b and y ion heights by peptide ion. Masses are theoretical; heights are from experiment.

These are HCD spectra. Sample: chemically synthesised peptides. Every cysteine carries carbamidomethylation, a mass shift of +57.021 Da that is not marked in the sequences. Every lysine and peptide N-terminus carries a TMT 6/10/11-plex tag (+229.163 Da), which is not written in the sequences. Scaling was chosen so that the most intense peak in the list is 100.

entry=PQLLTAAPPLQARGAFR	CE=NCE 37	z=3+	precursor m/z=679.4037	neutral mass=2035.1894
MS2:
556.820 | 100 y10²⁺ / 175.119 | 94 y1 /
568.366 | 94 b3 / 924.572 | 87 b7 /
455.282 | 75 b2 / 678.381 | 69 y13²⁺ /
681.450 | 69 b4 / 734.923 | 62 y14²⁺ /
853.534 | 62 b6 / 782.497 | 50 b5 /
592.338 | 31 y11²⁺ / 791.465 | 31 y15²⁺ /
931.546 | 31 b16²⁺ / 450.246 | 25 y4 /
627.857 | 25 y12²⁺ / 1112.632 | 25 y10 /
855.494 | 12 y16²⁺ / 1015.580 | 12 y9 /
393.224 | 6 y3 / 508.293 | 6 y9²⁺ /
793.983 | 6 b13²⁺ / 858.012 | 6 b15²⁺

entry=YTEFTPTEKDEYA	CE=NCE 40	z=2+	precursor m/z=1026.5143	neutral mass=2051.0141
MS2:
623.324 | 100 b3 / 393.234 | 83 b1 /
770.392 | 59 b4 / 494.281 | 38 b2 /
1181.589 | 38 y8 / 871.440 | 35 b5 /
854.446 | 24 y5 / 835.938 | 11 b10²⁺ /
983.488 | 9 y6 / 1282.636 | 6 y9 /
1198.583 | 5 b8 / 778.424 | 4 b9²⁺ /
900.459 | 4 b11²⁺ / 1084.536 | 4 y7

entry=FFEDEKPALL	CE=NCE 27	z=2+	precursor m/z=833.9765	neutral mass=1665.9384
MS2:
768.429 | 100 b9²⁺ / 627.842 | 59 b6²⁺ /
711.887 | 46 b8²⁺ / 899.576 | 39 y6 /
377.239 | 23 b1 / 770.534 | 14 y5 /
413.276 | 13 y4 / 653.350 | 12 b3 /
897.419 | 12 b5 / 1290.714 | 12 y9 /
1254.677 | 11 b6 / 524.307 | 10 b2 /
1014.603 | 10 y7 / 676.369 | 9 b7²⁺ /
1143.646 | 4 y8

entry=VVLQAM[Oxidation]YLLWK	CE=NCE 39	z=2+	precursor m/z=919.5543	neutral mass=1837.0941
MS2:
329.239 | 100 b1 / 428.307 | 94 b2 /
562.355 | 71 y2 / 376.276 | 67 y1 /
541.391 | 53 b3 / 669.450 | 49 b4 /
675.439 | 37 y3 / 740.487 | 33 b5 /
788.523 | 17 y4 / 951.586 | 14 y5 /
1050.586 | 5 b7 / 1163.670 | 5 b8 /
1276.754 | 4 b9 / 1098.622 | 2 y6 /
1169.659 | 1 y7 / 1297.718 | 1 y8

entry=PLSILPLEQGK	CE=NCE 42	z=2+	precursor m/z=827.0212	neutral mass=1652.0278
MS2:
527.339 | 100 b3 / 900.535 | 54 y6 /
640.423 | 51 b4 / 440.307 | 40 b2 /
753.507 | 36 b5 / 433.297 | 32 y2 /
561.356 | 25 y3 / 376.276 | 20 y1 /
690.398 | 14 y4 / 1013.619 | 13 y7 /
327.223 | 5 b1 / 803.482 | 5 y5 /
1213.735 | 4 y9 / 1126.703 | 3 y8 /
450.771 | 2 y6²⁺ / 850.560 | 2 b6 /
963.644 | 2 b7 / 1092.687 | 2 b8 /
1326.819 | 1 y10

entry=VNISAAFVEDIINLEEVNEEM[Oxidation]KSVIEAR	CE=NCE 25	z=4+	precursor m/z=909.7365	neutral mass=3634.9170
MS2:
1068.046 | 100 y16²⁺ / 954.483 | 80 y14²⁺ /
1124.588 | 76 y17²⁺ / 785.472 | 58 b6 /
932.540 | 50 b7 / 1238.644 | 36 y19²⁺ /
1011.025 | 35 y15²⁺ / 1303.165 | 35 y20²⁺ /
1275.678 | 23 b10 / 889.961 | 21 y13²⁺ /
775.906 | 19 y11²⁺ / 714.435 | 17 b5 /
1031.609 | 16 b8 / 1181.130 | 14 y18²⁺ /
1352.699 | 13 y21²⁺ / 825.440 | 12 y12²⁺ /
488.283 | 8 y4 / 654.363 | 8 y9²⁺ /
1388.762 | 7 b11 / 175.119 | 5 y1 /
674.383 | 5 y6

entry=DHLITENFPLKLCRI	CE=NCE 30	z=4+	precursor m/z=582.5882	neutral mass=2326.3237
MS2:
482.256 | 100 b2 / 564.860 | 100 y7²⁺ /
810.461 | 93 y11²⁺ / 595.340 | 79 b3 /
298.174 | 69 b3²⁺ / 695.416 | 38 y9²⁺ /
354.716 | 34 b4²⁺ / 759.937 | 34 y10²⁺ /
638.394 | 31 y8²⁺ / 526.782 | 28 b7²⁺ /
241.632 | 21 b2²⁺ / 405.240 | 21 b5²⁺ /
469.761 | 17 b6²⁺ / 708.424 | 17 b4 /
867.003 | 17 y12²⁺ / 600.317 | 10 b8²⁺ /
345.197 | 7 b1 / 376.909 | 7 y7³⁺ /
459.791 | 7 y5²⁺ / 516.333 | 3 y6²⁺

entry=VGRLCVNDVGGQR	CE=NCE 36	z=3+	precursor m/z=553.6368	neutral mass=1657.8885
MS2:
572.311 | 100 b8²⁺ / 516.289 | 53 y5 /
175.119 | 41 y1 / 745.359 | 20 y7 /
417.220 | 19 y4 / 650.356 | 18 b10²⁺ /
678.866 | 18 b11²⁺ / 742.896 | 13 b12²⁺ /
621.845 | 11 b9²⁺ / 631.316 | 11 y6 /
844.427 | 8 y8 / 271.684 | 7 b3²⁺ /
665.836 | 6 y12²⁺ / 514.797 | 5 b7²⁺ /
1004.458 | 5 y9 / 1117.542 | 5 y10 /
329.239 | 4 b1 / 408.242 | 4 b5²⁺ /
303.178 | 2 y2 / 360.199 | 2 y3 /
386.260 | 2 b2 / 655.445 | 2 b4 /
1143.614 | 2 b8 / 1356.726 | 2 b11 /
328.226 | 1 b4²⁺ / 457.776 | 1 b6²⁺

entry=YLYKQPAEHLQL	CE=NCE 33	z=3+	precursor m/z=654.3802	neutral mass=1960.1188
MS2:
726.419 | 100 b8²⁺ / 794.948 | 57 b9²⁺ /
577.852 | 30 b5²⁺ / 661.897 | 20 b7²⁺ /
851.490 | 13 b10²⁺ / 260.160 | 9 y2 /
513.823 | 7 b4²⁺ / 510.303 | 5 y4 /
373.245 | 3 y3 / 393.234 | 3 b1 /
506.318 | 2 b2 / 626.379 | 2 b6²⁺ /
639.346 | 2 y5 / 807.436 | 2 y7 /
669.381 | 1 b3

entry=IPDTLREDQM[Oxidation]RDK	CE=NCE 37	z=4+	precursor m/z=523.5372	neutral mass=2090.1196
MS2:
555.334 | 100 b3 / 585.322 | 66 b8²⁺ /
512.938 | 55 y10³⁺ / 343.254 | 37 b1 /
376.276 | 18 y1 / 461.753 | 18 y5²⁺ /
491.303 | 18 y2 / 656.382 | 13 b4 /
649.351 | 10 b9²⁺ / 463.287 | 7 b6²⁺ /
551.281 | 7 y11³⁺ / 583.631 | 6 y12³⁺ /
324.206 | 4 y3²⁺ / 527.808 | 4 b7²⁺ /
572.624 | 4 b12³⁺ / 583.787 | 4 y7²⁺ /
534.282 | 3 b11³⁺ / 769.466 | 3 b5 /
479.256 | 1 y9³⁺

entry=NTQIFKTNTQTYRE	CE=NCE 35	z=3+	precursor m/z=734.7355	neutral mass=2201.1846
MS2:
595.869 | 100 b6²⁺ / 686.403 | 96 b4 /
573.319 | 68 b3 / 817.967 | 60 b10²⁺ /
703.414 | 52 b8²⁺ / 929.997 | 52 y13²⁺ /
344.213 | 48 b1 / 753.938 | 48 b9²⁺ /
758.901 | 48 y10²⁺ / 646.392 | 40 b7²⁺ /
868.491 | 36 b11²⁺ / 685.367 | 32 y9²⁺ /
1012.469 | 32 y8 / 815.444 | 28 y11²⁺ /
879.473 | 28 y12²⁺ / 445.261 | 24 b2 /
467.225 | 24 y3 / 696.331 | 24 y5 /
911.422 | 24 y7 / 797.379 | 20 y6 /
568.273 | 16 y4 / 833.472 | 16 b5 /
950.022 | 16 b12²⁺ / 148.060 | 12 y1 /
304.162 | 8 y2

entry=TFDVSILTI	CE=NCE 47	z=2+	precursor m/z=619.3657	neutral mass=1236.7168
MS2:
593.313 | 100 b3 / 779.414 | 40 b5 /
692.382 | 27 b4 / 331.218 | 14 b1 /
233.150 | 12 y2 / 478.286 | 10 b2 /
132.102 | 8 y1 / 892.498 | 2 b6